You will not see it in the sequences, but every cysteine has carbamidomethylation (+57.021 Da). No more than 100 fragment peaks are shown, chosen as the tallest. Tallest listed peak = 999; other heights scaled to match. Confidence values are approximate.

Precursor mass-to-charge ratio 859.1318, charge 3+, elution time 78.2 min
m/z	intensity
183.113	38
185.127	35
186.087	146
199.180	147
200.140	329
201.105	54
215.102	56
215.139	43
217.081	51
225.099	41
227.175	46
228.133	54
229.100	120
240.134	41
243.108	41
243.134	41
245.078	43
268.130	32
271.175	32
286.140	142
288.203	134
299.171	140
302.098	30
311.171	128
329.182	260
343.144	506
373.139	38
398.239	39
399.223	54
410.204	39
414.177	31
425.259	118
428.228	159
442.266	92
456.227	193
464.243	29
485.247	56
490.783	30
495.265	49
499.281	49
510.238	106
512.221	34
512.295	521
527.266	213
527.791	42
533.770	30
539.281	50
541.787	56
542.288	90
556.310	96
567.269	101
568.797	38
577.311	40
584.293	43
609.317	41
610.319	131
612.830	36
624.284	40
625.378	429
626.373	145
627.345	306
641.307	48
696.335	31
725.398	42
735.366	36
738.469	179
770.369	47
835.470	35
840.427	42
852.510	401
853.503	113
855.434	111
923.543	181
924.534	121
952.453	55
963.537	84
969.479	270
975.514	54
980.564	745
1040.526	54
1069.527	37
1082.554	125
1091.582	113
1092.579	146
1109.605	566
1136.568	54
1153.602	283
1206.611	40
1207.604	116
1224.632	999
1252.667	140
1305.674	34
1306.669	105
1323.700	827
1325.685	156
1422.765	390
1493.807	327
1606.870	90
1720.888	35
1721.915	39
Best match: AKEIGQPMNIAVVDEGANLISHIR (0.90)
Molecular formula: C111H187N33O35S; Error: +5.7 ppm; Share of listed intensity explained: 85%; Bond coverage: 20 of 23; Neutral mass: 2574.374 Da; Stretches of unproven order: A1-K2, P7-M8, I23-R24
Assigned peaks:
183.11,b2-NH3+
185.13,internal IA
186.09,internal GQ
199.18,internal LI-CO
200.14,b2+
201.11,internal PM-CO
215.10,internal VD
215.14,internal EI-CO
217.08,internal DE-CO
225.10,internal SH
227.18,internal LI
228.13,internal NI
229.10,internal PM
243.11,internal GAN
243.13,internal EI
245.08,internal DE
271.18,y2-NH3+
288.20,y2+
299.17,internal IGQ
302.10,internal DEG
311.17,b3-H2O+
329.18,b3+
343.14,internal PMN
398.24,internal NIAV
414.18,internal GQPM
425.26,y3+
428.23,b8++
442.27,b4+
456.23,internal PMNI
485.25,b9++
490.78,y9++
495.27,y4-NH3+
499.28,b5+
512.30,y4+
527.27,internal PMNIA
541.79,b10++
568.80,b11-NH3++
577.31,b11++
610.32,b6-NH3+
612.83,y11++
625.38,y5+
627.35,b6+
738.47,y6+
835.47,y7-NH3+
852.51,y7+
855.43,b8+
923.54,y8+
952.45,b9-NH3+
963.54,y9-NH3+
969.48,b9+
980.56,y9+
1082.55,b10+
1091.58,y10-H2O+
1092.58,y10-NH3+
1109.61,y10+
1136.57,b11-NH3+
1153.60,b11+
1206.61,y11-H2O+
1207.60,y11-NH3+
1224.63,y11+
1252.67,b12+
1305.67,y12-H2O+
1306.67,y12-NH3+
1323.70,y12+
1422.77,y13+
1493.81,y14+
1606.87,y15+

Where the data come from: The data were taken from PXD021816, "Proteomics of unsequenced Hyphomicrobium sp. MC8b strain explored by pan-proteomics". Origin (species): Hyphomicrobium sp. MC8b. Sample details: strain: MC8b; material: cells; medium: mineral minimal medium; time: exponential phase; genome: PRJEB40967. Proteolysis was carried out with trypsin. Instrument for these spectra: Q Exactive HF.